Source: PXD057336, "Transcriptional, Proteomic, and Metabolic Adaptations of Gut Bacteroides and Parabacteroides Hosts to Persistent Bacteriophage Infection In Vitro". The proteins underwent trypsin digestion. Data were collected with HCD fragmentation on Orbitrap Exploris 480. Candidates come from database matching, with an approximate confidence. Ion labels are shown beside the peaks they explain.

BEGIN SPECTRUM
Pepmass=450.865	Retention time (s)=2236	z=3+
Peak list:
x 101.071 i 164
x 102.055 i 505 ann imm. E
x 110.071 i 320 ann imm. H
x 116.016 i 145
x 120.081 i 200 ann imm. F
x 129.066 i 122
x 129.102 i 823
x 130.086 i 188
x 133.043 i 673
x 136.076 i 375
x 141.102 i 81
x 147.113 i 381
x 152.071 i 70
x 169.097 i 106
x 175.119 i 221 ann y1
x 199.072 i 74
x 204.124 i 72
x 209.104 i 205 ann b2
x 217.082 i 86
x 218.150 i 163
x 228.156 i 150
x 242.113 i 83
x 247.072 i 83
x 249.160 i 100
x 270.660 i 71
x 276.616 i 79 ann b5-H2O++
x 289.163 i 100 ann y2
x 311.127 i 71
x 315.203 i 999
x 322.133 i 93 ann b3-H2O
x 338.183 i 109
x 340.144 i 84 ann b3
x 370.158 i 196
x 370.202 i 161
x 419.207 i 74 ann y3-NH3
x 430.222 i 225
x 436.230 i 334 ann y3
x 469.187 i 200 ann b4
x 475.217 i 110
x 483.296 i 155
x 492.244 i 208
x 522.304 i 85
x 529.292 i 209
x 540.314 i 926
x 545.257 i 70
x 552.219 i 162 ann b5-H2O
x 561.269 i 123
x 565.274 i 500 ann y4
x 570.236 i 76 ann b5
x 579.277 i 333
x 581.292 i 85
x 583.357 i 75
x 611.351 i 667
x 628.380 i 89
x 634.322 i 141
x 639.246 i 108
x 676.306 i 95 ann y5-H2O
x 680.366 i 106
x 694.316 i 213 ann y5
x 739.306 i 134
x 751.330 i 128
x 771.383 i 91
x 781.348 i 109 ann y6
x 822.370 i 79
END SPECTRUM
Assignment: HAMETSEEFNR, probability 99%
Modified residues: none
Intensity explained: 27%
Cleavages seen: 9 of 10
Source protein: Urocanate hydratase (hutU, A0A414L0K9)
Position in protein: 625-635
Neutral mass: 1349.573 Da
Order taken from the database: H1-A2